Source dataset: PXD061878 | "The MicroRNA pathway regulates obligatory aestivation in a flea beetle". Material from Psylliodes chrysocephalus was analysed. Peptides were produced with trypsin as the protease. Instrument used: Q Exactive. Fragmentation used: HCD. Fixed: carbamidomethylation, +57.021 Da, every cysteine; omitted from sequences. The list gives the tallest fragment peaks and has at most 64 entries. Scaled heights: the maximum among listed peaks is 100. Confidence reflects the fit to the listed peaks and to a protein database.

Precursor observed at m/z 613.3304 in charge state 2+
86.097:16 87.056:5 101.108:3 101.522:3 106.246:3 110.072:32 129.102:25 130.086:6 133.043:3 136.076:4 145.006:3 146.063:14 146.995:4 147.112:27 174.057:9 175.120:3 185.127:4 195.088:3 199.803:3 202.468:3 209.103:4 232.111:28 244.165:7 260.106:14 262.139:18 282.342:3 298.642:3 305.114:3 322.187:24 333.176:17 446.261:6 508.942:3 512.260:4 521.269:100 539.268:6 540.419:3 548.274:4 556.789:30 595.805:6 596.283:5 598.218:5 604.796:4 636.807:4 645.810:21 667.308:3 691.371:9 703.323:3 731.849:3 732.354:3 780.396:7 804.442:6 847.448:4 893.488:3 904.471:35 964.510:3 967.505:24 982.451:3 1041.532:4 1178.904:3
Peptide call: IAHGSNSIIADK
Match confidence: 0.99
Not ruled out: none in contention
Theoretical neutral mass: 1224.6463 Da
Mass error: -0.0 ppm
Intensity explained: 64%
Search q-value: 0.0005
From protein: C-1-tetrahydrofolate synthase, cytoplasmic (PSYICH_LOCUS15104, A0A9P0GLG2)
Residues: 672-683
Protein's organism: Psylliodes chrysocephalus
Neutral mass: 1224.646 Da
Cleavage: one end was not made by the enzyme
Identified fragments: 86.10 [L/I immonium], 87.06 [N immonium], 101.11 [K immonium], 110.07 [H immonium], 129.10 [y1-H2O], 130.09 [y1-NH3], 147.11 [y1], 185.13 [b2], 195.09 [int(HG)], 209.10 [int(AH)], 262.14 [y2], 322.19 [b3], 333.18 [y3], 446.26 [y4], 512.26 [y10-H2O^2], 521.27 [y10^2], 548.27 [y11-NH3^2], 556.79 [y11^2], 667.31 [b7], 780.40 [b8], 847.45 [y8], 893.49 [b9], 904.47 [y9], 964.51 [b10], 1041.53 [y10]